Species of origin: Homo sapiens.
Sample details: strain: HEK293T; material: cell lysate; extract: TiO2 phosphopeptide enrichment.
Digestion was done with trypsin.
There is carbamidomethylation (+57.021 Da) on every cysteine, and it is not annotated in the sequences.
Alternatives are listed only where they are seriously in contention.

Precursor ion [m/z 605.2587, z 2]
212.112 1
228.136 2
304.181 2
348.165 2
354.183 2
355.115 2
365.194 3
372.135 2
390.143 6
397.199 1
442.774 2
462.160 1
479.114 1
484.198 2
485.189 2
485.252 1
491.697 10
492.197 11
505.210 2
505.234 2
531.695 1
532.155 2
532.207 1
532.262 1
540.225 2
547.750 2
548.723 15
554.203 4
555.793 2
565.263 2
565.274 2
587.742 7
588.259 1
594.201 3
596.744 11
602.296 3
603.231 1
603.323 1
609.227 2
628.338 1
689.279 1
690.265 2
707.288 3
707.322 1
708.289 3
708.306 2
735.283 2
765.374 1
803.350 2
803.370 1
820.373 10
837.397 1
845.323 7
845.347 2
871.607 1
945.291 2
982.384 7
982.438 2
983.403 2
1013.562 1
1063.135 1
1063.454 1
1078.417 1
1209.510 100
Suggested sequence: LNHY(ph)VLY(ph)K [99%]
PTMs: phosphorylation on Y4 and phosphorylation on Y7
Molecular formula: C51H78N12O18P2
Explained intensity: 70%
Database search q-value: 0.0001
Order taken from the database: none
Assignments: 228.136 -> b2; 348.165 -> b3-NH3; 365.194 -> b3; 372.135 -> y2-H2O; 390.143 -> y2; 491.697 -> y6++; 492.197 -> y6++ isotope; 532.207 -> b7++; 548.723 -> y7++; 596.744 -> prec-NH3++; 602.296 -> y4; 689.279 -> b5-H2O; 690.265 -> b5-NH3; 707.288 -> b5; 803.350 -> b6-NH3; 820.373 -> b6; 845.323 -> y5; 982.384 -> y6; 1209.510 -> prec